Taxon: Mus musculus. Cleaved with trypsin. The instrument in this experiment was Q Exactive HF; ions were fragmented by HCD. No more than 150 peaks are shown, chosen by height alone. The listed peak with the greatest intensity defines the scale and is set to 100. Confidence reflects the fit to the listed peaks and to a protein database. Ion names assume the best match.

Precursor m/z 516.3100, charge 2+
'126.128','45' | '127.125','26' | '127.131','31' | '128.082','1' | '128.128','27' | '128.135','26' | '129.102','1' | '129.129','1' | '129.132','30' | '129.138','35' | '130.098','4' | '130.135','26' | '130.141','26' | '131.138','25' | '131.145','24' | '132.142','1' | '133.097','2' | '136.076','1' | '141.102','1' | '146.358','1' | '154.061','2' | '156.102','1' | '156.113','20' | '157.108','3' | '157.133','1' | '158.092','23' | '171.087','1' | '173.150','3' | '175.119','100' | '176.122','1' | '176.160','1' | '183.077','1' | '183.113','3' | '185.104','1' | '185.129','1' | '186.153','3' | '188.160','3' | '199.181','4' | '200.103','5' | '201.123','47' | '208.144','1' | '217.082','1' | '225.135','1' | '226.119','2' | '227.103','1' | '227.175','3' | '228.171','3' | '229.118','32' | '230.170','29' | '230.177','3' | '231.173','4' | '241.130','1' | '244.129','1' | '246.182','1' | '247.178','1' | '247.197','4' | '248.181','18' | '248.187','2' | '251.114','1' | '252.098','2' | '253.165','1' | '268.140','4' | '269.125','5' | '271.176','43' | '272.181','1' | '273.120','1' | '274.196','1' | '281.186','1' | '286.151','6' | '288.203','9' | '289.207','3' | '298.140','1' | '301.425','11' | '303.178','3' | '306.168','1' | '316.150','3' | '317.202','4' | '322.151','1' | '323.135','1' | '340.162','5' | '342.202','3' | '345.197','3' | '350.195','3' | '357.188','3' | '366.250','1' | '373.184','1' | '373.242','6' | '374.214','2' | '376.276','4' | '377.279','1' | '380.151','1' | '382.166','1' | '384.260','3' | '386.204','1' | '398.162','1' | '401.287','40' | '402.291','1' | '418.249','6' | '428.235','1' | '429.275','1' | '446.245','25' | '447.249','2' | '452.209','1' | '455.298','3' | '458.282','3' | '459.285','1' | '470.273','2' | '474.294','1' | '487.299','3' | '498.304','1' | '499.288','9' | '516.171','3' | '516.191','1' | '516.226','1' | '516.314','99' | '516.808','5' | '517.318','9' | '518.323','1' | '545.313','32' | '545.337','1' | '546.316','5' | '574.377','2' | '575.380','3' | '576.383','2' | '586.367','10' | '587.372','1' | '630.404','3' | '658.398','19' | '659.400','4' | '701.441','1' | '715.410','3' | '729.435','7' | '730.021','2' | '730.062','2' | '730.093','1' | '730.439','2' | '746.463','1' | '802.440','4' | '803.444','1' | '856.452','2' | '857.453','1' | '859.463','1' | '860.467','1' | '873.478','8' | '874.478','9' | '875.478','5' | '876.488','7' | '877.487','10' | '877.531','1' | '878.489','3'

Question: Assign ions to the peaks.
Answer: 175.119 [y1], 303.178 [y2], 374.214 [y3], 487.299 [y4], 586.367 [y5], 715.410 [y6], 317.202 [b1], 446.245 [b2], 545.313 [b3], 658.398 [b4], 729.435 [b5], 157.108 [y1-H2O], 158.092 [y1-NH3], 286.151 [y2-NH3], 357.188 [y3-NH3], 470.273 [y4-NH3], 428.235 [b2-H2O], 418.249 [a2], 630.404 [a4], 701.441 [a5], 342.202 [internal EVL], 230.170 [whole tag], 126.128 [tag reporter], 127.125 [tag reporter], 127.131 [tag reporter], 128.128 [tag reporter], 128.135 [tag reporter], 129.129 [tag reporter], 129.132 [tag reporter], 129.138 [tag reporter], 130.135 [tag reporter], 130.141 [tag reporter], 131.138 [tag reporter], 131.145 [tag reporter], 132.142 [tag reporter isotope], 176.122 [y1 isotope], 231.173 [whole tag isotope], 447.249 [b2 isotope], 546.316 [b3 isotope], 587.372 [y5 isotope], 659.400 [b4 isotope]

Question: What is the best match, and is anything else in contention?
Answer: [+229.1629]-SEVLAQR (0.90)

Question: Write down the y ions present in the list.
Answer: y1, y2, y3, y4, y5 and y6.

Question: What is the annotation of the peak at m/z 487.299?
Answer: m/z 487.299 is due to y4, that is, the last 4 residues (LAQR), charge 1+.